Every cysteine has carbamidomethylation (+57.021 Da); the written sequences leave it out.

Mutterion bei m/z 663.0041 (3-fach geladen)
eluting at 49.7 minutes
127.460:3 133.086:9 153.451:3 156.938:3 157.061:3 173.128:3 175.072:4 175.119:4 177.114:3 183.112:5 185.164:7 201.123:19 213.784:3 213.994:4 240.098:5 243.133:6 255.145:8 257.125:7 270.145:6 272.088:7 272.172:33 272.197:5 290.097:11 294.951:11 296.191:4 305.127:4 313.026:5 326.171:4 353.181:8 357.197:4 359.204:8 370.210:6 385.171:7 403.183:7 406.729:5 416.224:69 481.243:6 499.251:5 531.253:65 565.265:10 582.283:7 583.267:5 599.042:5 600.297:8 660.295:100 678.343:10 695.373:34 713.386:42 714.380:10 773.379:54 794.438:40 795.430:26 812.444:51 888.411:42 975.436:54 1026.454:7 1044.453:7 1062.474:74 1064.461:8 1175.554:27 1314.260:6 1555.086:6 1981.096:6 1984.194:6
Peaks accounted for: 157.061 = int(SS-H2O), 173.128 = int(LS-CO), 175.072 = int(SS), 175.119 = y1, 183.112 = int(LS-H2O), 201.123 = int(LS), 240.098 = b2-NH3, 243.133 = int(LE), 255.145 = y2-NH3, 257.125 = b2, 272.088 = int(SSD-H2O), 272.172 = y2, 290.097 = int(SSD), 353.181 = b3-NH3, 359.204 = y3, 370.210 = b3, 403.183 = int(LSSD), 416.224 = y4, 481.243 = b4-H2O, 499.251 = b4, 531.253 = y5, 582.283 = b5-H2O, 583.267 = b5-NH3, 600.297 = b5, 660.295 = y6, 695.373 = b6-H2O, 713.386 = b6, 773.379 = y7, 794.438 = b7-H2O, 795.430 = b7-NH3, 812.444 = b7, 888.411 = y8, 975.436 = y9, 1044.453 = y10-H2O, 1062.474 = y10, 1175.554 = y11
ID: QQLETLVLSSDLEDGSPR
Estimated probability: 99%
Calculated monoisotopic mass: 1985.9906 Da
Error: -0.0 ppm
Bond coverage: 16 of 17
Taxon: Homo sapiens
Residues whose order the peaks leave open: none

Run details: The sample was prepared from Homo sapiens. Protease used: trypsin. Fragmentation was done with HCD.